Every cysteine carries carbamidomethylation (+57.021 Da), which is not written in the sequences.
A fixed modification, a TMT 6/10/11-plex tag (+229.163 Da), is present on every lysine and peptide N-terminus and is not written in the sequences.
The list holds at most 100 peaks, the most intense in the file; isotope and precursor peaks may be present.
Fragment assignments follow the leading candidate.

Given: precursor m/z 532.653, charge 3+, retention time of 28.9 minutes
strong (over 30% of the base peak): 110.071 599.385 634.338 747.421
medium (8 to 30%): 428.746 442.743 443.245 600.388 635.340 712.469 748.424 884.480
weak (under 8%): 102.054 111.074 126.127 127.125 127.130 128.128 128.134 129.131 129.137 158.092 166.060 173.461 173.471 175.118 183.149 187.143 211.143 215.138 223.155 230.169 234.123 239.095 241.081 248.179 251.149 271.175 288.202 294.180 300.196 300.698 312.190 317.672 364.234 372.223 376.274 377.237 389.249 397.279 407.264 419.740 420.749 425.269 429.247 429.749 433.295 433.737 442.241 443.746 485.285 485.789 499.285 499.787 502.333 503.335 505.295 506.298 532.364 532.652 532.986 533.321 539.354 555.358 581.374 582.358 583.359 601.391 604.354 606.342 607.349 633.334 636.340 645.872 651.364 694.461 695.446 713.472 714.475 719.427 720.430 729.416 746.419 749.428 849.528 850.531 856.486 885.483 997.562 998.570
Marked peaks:
y1 175.12
y2 288.20
y3 389.25
y4 502.33
y5 599.39
y5²⁺ 300.20
y6 712.47
y7 849.53
y7²⁺ 425.27
b1 377.24
b2 505.30
b3 634.34
b4 747.42
b5 884.48
b5²⁺ 442.74
b6 997.56
b6²⁺ 499.29
b8²⁺ 604.35
y1-NH3 158.09
y2-NH3 271.18
y3-NH3 372.22
y5-H2O 581.37
y5-NH3 582.36
y6-H2O 694.46
y6-NH3 695.45
b4-H2O 729.42
b5-H2O²⁺ 433.74
b9-H2O²⁺ 645.87
a3 606.34
a4 719.43
a5 856.49
precursor³⁺ 532.65
internal-LP-CO 183.15
internal-IT-CO 187.14
internal-LP 211.14
internal-IT 215.14
internal-LH-CO 223.16
internal-LH 251.15
internal-PIT-H2O 294.18
internal-PIT 312.19
internal-LHL 364.23
immonium E 102.05
immonium H 110.07
cleaved tag 230.17
reporter 126.13
reporter 127.13
reporter 127.13
reporter 128.13
reporter 128.13
reporter 129.13
reporter 129.14
immonium H iso1 111.07
y5²⁺ iso1 300.70
b5²⁺ iso1 443.25
b5²⁺ iso2 443.75
b6²⁺ iso1 499.79
y4 iso1 503.34
b2 iso1 506.30
precursor³⁺ iso1 532.99
precursor³⁺ iso2 533.32
y5-NH3 iso1 583.36
y5 iso1 600.39
y5 iso2 601.39
a3 iso1 607.35
b3 iso1 635.34
b3 iso2 636.34
y6 iso1 713.47
y6 iso2 714.48
a4 iso1 720.43
b4 iso1 748.42
b4 iso2 749.43
y7 iso1 850.53
b5 iso1 885.48
b6 iso1 998.57
Putative peptide: FQELHLPITLR
Estimated probability: 99%
Molecular formula: C72[13C]4H123N18[15N]O18
Calculated mass: 1594.9398 Da
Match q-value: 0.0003
Source protein: Uncharacterized protein (CTHT_0038060, G0S898)
Residues whose order the peaks leave open: none

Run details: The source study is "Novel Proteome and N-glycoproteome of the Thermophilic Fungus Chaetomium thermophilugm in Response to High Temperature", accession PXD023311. Origin (species): Thermochaetoides thermophila. Protease for the digest: trypsin. The instrument was Q Exactive Plus, and the fragmentation method was HCD.